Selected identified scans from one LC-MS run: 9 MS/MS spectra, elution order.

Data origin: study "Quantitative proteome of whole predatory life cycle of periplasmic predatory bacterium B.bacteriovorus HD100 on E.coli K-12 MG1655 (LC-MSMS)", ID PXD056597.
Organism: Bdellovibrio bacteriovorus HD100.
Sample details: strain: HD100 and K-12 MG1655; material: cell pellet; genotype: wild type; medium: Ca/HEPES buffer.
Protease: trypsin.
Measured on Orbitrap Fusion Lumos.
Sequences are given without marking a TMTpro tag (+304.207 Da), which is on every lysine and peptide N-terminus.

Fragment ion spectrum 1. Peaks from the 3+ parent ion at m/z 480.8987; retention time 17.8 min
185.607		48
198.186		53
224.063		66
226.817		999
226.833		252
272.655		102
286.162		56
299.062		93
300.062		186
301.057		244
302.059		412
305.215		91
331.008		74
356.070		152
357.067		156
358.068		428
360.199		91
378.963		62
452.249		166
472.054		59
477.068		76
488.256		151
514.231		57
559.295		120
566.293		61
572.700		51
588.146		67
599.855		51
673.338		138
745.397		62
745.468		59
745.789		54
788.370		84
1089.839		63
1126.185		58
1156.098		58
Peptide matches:
1) M[Oxidation]NSDNAQNAR (99%)
Cleavages seen: 7 of 9 | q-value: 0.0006
Marked peaks: cleaved tag (305.215), y3 (360.199), b1 (452.249), y4 (488.256), y5 (559.295), b2 (566.293), y6 (673.338), y7 (788.370)

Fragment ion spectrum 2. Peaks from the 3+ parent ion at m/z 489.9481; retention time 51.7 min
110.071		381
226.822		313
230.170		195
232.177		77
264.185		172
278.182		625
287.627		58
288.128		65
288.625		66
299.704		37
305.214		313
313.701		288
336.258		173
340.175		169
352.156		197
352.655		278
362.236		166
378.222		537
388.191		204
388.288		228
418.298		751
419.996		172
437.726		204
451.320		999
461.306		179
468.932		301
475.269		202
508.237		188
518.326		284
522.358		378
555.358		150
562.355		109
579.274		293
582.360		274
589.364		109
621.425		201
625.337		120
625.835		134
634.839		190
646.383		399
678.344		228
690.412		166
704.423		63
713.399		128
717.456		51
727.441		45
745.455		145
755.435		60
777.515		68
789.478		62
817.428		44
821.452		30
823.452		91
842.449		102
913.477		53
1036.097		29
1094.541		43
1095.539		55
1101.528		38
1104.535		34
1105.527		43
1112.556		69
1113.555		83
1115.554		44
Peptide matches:
1) LHAEMMK (99%)
Cleavages seen: 6 of 6 | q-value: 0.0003
Marked peaks: imm. H (110.071), b2 2+ (278.182), cleaved tag (305.214), b3 2+ (313.701), b4 2+ (378.222), b1 (418.298), y1 (451.320), b2 (555.358), y2 (582.360), y3 (713.399), a4 (727.441), b4 (755.435), y4 (842.449), y5 (913.477)

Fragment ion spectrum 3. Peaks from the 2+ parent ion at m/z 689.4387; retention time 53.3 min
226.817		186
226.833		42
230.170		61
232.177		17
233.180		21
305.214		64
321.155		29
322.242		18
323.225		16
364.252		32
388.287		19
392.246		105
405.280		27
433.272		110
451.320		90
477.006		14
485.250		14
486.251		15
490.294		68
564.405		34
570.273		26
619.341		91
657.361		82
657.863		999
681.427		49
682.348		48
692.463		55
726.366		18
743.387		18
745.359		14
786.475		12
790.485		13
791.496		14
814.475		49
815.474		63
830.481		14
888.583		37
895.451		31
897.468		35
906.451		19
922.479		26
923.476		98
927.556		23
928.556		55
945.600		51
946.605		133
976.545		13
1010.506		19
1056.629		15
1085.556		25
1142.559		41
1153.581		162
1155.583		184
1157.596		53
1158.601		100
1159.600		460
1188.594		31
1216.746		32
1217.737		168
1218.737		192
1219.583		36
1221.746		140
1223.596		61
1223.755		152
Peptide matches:
1) QGPVQLK (90%)
Cleavages seen: 5 of 6 | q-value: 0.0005
Marked peaks: cleaved tag (305.214), a1 (405.280), b1 (433.272), y1 (451.320), b2 (490.294), y2 (564.405), y3 (692.463), a5 (786.475), b5 (814.475), y5 (888.583), b6 (927.556), y6 (945.600)

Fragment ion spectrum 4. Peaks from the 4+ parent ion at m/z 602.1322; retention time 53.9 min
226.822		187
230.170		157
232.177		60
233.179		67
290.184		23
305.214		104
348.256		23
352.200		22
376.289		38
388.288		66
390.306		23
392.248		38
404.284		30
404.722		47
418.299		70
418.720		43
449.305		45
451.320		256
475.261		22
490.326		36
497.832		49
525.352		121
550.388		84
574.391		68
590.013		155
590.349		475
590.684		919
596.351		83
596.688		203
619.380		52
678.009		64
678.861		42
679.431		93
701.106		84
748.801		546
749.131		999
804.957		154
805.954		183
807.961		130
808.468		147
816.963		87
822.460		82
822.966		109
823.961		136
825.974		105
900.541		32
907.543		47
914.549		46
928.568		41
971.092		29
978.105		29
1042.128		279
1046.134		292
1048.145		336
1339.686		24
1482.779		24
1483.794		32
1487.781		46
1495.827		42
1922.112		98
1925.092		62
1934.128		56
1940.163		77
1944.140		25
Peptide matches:
1) LKESKVEEVK (90%)
Cleavages seen: 7 of 9 | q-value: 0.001
Marked peaks: cleaved tag (305.214), a1 (390.306), b1 (418.299), y1 (451.320), b3 2+ (490.326), y2 (550.388), b8 3+ (619.380), y3 (679.431), y4 (808.468), y5 (907.543), b8 2+ (928.568), b9 2+ (978.105)

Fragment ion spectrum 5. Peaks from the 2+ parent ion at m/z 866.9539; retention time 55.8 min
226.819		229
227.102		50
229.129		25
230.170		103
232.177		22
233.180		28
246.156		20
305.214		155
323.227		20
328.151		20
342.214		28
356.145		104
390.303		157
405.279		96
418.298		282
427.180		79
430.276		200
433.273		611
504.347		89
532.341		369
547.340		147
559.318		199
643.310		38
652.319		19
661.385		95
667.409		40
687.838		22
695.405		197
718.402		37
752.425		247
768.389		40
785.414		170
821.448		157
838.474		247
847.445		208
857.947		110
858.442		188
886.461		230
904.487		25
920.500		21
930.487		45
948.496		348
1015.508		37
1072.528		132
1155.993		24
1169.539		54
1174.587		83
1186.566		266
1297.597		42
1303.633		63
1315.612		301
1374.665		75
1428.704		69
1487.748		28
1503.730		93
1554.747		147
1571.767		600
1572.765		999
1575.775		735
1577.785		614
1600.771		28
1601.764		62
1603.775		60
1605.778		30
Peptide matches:
1) IENGETPEEALAR (99%)
Cleavages seen: 10 of 12 | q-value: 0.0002
Marked peaks: y2-NH3 (229.129), y2 (246.156), cleaved tag (305.214), internal ETP (328.151), y3-NH3 (342.214), internal PEE (356.145), a1 (390.303), b1 (418.298), internal PEEA (427.180), y4 (430.276), b2 (547.340), y5 (559.318), b3 (661.385), b4 (718.402), y7-NH3 (768.389), y7 (785.414), b5 (847.445), prec-H2O 2+ (857.947), prec-NH3 2+ (858.442), y8 (886.461), a6 (920.500), b6-H2O (930.487), b6 (948.496), y9 (1015.508), y10 (1072.528), y11-NH3 (1169.539), b8 (1174.587), y11 (1186.566), y12-H2O (1297.597), b9 (1303.633), y12 (1315.612), b10 (1374.665), b11 (1487.748)

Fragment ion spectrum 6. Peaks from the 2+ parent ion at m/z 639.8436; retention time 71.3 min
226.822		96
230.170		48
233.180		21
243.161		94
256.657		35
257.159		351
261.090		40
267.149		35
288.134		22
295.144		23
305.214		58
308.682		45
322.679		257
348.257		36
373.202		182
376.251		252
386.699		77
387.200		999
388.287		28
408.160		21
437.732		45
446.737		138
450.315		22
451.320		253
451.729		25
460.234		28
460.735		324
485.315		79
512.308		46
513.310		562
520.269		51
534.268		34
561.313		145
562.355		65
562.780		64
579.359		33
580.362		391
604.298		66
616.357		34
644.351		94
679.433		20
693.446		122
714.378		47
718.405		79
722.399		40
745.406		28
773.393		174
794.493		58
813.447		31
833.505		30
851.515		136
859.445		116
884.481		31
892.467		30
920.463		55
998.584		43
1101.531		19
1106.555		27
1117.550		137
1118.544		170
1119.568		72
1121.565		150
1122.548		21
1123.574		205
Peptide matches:
1) DFFVAYGR (90%)
Cleavages seen: 4 of 7 | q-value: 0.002
Marked peaks: cleaved tag (305.214), b3 (714.378), b4 (813.447), y7 (859.445), b5 (884.481)
Probable second peptide in the scan: AHMEFFGTIEK, 3+, precursor 640.02. Ions: y1 (451.320), b2 (513.310), y2 (580.362), b3 (644.351), y3 (693.446), b4 (773.393), y4 (794.493), y5 (851.515), b5 (920.463), y6 (998.584)

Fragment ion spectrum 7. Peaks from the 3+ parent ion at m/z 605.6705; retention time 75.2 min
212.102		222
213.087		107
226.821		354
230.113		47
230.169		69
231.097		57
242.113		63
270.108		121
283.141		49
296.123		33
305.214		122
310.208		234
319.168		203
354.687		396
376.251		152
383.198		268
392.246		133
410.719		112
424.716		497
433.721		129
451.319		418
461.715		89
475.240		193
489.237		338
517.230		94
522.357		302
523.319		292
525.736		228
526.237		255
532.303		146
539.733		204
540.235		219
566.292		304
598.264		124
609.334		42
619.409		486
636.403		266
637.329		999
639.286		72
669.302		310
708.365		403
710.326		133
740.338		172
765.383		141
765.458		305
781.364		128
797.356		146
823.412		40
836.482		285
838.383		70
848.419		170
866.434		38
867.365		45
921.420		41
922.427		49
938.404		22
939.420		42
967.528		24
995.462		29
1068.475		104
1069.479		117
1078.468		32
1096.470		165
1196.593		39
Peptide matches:
1) AFLEAMNDPAK (99%)
Cleavages seen: 8 of 10 | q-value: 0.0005
Marked peaks: cleaved tag (305.214), y3 2+ (310.208), b1 (376.251), y1 (451.319), y2 (522.357), b2 (523.319), y3 (619.409), b3 (636.403), b5 (836.482), b6 (967.528), b8 (1196.593)

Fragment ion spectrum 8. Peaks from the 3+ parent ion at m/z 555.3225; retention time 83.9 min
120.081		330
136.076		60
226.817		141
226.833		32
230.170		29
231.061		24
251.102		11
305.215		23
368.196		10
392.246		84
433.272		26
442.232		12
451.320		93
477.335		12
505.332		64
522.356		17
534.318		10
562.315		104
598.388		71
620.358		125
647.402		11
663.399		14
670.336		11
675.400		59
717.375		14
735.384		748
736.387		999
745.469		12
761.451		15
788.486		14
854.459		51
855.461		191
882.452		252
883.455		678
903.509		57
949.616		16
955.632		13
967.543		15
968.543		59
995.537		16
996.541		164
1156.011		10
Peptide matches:
1) QELLDYFK (99%)
Cleavages seen: 7 of 7 | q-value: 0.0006
Marked peaks: imm. F (120.081), imm. Y (136.076), cleaved tag (305.215), b1 (433.272), y1 (451.320), a2 (534.318), b2 (562.315), y2 (598.388), a3 (647.402), b3 (675.400), y3 (761.451), b4 (788.486), b5 (903.509)

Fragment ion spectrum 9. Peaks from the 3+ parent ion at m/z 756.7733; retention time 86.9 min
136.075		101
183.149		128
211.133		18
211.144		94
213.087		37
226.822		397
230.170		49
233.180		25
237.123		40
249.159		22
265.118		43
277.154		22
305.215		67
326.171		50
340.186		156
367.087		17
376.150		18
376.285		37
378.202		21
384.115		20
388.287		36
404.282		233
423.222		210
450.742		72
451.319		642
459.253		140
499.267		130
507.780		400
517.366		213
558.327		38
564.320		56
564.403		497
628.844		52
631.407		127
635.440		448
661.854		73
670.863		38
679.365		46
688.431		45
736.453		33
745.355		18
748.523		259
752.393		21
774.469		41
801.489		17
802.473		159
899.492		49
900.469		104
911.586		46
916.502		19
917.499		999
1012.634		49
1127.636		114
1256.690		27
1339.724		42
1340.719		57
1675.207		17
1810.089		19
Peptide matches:
1) VINGNDPIETYLALK (99%)
Cleavages seen: 13 of 14 | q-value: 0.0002
Marked peaks: imm. Y (136.075), internal PI-CO (183.149), internal PI (211.144), internal DP (213.087), internal TY-CO (237.123), internal YL-CO (249.159), internal TY (265.118), internal YL (277.154), cleaved tag (305.215), internal DPI (326.171), internal PIE (340.186), a1 (376.285), internal TYL (378.202), b1 (404.282), y1 (451.319), b2 (517.366), y2 (564.403), b3 (631.407), y3 (635.440), b4 (688.431), y4 (748.523), b5 (802.473), b6-H2O (899.492), b6-NH3 (900.469), y5 (911.586), b6 (917.499), y6 (1012.634), b8 (1127.636), b10-H2O (1339.724), b10-H2O isotope (1340.719)